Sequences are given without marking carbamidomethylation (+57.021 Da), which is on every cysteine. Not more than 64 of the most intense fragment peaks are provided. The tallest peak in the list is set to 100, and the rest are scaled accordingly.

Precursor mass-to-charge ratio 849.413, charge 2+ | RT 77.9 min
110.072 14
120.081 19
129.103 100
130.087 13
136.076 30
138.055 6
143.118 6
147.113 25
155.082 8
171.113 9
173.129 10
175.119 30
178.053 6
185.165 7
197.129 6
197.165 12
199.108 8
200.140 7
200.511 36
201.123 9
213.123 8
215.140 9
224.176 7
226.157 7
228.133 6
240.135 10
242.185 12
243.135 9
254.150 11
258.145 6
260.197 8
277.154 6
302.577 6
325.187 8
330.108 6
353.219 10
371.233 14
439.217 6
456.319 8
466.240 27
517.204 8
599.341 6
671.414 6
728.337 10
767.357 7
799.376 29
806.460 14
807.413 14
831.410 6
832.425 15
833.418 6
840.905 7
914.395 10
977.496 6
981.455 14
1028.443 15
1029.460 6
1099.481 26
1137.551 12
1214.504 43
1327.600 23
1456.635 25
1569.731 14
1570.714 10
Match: KLEIDANDAFDQYR (0.99)
Modified residues: none | Chemical formula: C74H112N20O26 | Theoretical neutral mass: 1696.8057 Da | Intensity explained: 43% | Cleavages seen: 11 of 13 | Source protein: F-actin-capping protein subunit beta (GEV33_009057, A0A8J6HFJ3) | Residues: 95-108 | Measured neutral mass: 1696.811 Da
Peak labels:
1214.504,y10
136.076,immonium Y
175.119,y1
799.376,y6
466.240,y3
1099.481,y9
1456.635,y12
1327.600,y11
120.081,immonium F
1028.443,y8
1569.731,y13
371.233,b3
242.185,b2
914.395,y7
728.337,y5
353.219,b3-H2O
243.135,int(LE)
215.140,int(LE-CO)
840.905,precursor-NH3^2
224.176,b2-H2O
599.341,b5

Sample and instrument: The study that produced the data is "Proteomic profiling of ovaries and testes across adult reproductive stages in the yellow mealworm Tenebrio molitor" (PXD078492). The sample was prepared from Tenebrio molitor. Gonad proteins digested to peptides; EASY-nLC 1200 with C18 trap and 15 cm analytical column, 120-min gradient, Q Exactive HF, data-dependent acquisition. The protease used was trypsin. Instrument: Q Exactive HF, HCD.